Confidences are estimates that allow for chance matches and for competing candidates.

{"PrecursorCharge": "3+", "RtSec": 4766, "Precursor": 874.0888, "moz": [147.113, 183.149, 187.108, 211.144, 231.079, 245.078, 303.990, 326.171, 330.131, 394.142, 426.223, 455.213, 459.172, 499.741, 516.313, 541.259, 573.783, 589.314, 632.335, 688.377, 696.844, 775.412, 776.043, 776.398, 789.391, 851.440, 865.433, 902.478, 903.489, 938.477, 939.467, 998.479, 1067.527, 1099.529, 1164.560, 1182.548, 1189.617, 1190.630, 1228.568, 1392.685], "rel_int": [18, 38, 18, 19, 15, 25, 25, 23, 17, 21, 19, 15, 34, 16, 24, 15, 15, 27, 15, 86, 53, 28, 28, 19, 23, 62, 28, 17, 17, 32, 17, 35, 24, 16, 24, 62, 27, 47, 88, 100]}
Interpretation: RGFEVVYM[Oxidation]TEPIDEYC[Carbamidomethyl]VQQLK
Probability: 99%
PTMs: oxidation on M8 and carbamidomethylation on C16; Precursor neutral mass: 2619.245 Da
Fragment assignments:
* 147.113 = y1
* 183.149 = int(PI-CO)
* 211.144 = int(PI)
* 245.078 = int(DE)
* 326.171 = int(PID)
* 426.223 = b7^2
* 455.213 = int(EPID)
* 499.741 = b8^2
* 516.313 = y4
* 541.259 = b9-H2O^2
* 589.314 = b5
* 688.377 = b6
* 696.844 = y11^2
* 775.412 = y6
* 851.440 = b7
* 938.477 = y7
* 998.479 = b8
* 1067.527 = y8
* 1099.529 = b9
* 1182.548 = y9
* 1228.568 = b10
* 1392.685 = y11
Likely also present: DVDEVSSLLHTSVMSK, charge 2, m/z 873.94; its peaks: b3 330.131, b4 459.172, y7 789.391, y8 902.478, y11 1189.617

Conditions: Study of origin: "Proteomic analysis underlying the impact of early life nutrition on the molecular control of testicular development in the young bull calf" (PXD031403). The analysed material came from Bos taurus. The sample: material: testes parenchyma. Proteolysis was carried out with trypsin. Peptides were fragmented with HCD and the spectra were recorded on Q Exactive.